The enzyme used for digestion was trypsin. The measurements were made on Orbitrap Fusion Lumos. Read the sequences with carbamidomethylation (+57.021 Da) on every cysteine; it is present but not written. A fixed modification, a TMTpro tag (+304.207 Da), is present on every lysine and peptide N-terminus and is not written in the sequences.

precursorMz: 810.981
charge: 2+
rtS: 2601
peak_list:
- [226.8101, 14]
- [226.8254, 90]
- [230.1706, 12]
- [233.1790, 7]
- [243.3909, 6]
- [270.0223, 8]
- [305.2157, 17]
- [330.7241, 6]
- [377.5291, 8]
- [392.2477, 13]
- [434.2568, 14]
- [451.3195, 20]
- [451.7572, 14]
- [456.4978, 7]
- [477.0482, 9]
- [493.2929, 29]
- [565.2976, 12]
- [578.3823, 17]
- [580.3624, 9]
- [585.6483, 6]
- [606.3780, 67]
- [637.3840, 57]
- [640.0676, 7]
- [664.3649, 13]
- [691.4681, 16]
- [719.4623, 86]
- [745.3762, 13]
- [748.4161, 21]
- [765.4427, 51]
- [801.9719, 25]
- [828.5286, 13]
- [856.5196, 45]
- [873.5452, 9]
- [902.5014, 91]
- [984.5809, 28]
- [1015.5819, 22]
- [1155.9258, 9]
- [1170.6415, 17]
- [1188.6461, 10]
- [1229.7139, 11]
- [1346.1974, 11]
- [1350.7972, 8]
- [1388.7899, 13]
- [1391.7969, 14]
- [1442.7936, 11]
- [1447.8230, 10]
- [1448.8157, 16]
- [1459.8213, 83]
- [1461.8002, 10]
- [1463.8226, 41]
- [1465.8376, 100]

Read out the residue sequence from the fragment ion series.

Given a precursor m/z of 810.981 and a charge of 2+, the neutral mass equals 1619.947 Da.

From a start of water plus a proton (19.018), the y ions read from the C-terminal end:
y1 451.3195: +432.3017 = K(+304.21)
y2 580.3624: +129.0429 = E
y3 637.3840: +57.0216 = G
y4 765.4427: +128.0587 = Q
y5 902.5014: +137.0587 = H
y6 1015.5819: +113.0805 = L/I
y8 1229.7139: +214.1320 = a mass that would fit L/I + T
Difference between MH+ and the last y ion: 391.24 = S with the terminal +304.21

For the b series, read from the N-terminus and start from a proton (1.007):
b1 392.2477: +391.2404 = S with the terminal +304.21
b2 493.2929: +101.0452 = T
b3 606.3780: +113.0851 = L/I
b4 719.4623: +113.0843 = L/I
b5 856.5196: +137.0573 = H
b6 984.5809: +128.0613 = Q
b? 1170.6415: +186.0606 = a mass that would fit W, or A + D, or E + G
Step from the last b ion to MH+ less water: 432.30 = K(+304.21)

Answer: the peptide is STLIHQGEK, with calculated mass 1619.949 Da. The mass differences alone cannot distinguish L from I.

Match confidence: 0.99
Peak assignments: 305.2157 = tag ion | 392.2477 = b(1) | 451.3195 = y(1) | 451.7572 = y(5)^2 | 493.2929 = b(2) | 578.3823 = a(3) | 580.3624 = y(2) | 606.3780 = b(3) | 637.3840 = y(3) | 691.4681 = a(4) | 719.4623 = b(4) | 748.4161 = y(4)-NH3 | 765.4427 = y(4) | 801.9719 = parent-H2O^2 | 828.5286 = a(5) | 856.5196 = b(5) | 902.5014 = y(5) | 984.5809 = b(6) | 1015.5819 = y(6) | 1170.6415 = b(8) | 1229.7139 = y(8)